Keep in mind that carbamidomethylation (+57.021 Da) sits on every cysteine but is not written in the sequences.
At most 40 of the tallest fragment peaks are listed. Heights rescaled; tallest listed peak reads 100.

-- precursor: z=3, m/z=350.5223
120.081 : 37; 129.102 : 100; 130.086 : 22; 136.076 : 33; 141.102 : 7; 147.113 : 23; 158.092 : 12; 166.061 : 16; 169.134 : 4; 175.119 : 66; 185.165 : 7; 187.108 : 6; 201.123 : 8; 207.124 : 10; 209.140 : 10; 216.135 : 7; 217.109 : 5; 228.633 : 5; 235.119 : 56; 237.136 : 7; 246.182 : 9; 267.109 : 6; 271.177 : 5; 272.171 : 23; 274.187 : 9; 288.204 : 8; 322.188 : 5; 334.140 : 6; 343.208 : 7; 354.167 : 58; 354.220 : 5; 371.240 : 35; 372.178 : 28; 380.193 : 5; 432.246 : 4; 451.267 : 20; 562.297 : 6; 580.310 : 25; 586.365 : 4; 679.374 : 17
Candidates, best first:
1) HPHVFGEVK	confident
Mods: none
Theoretical neutral mass: 1048.5454 Da
Precursor mass error: -0.3 ppm
Share of listed intensity explained: 49%
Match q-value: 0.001
Assignments:
imm. F 120.08
y1-H2O+ 129.10
y1-NH3+ 130.09
y1+ 147.11
a2+ 207.12
b2-H2O+ 217.11
b2+ 235.12
y2+ 246.18
internal FGE 334.14
b3-H2O+ 354.17
b3+ 372.18
y4+ 432.25

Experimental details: Cleavage enzyme: trypsin. MS instrument: Q Exactive HF | fragmentation: HCD.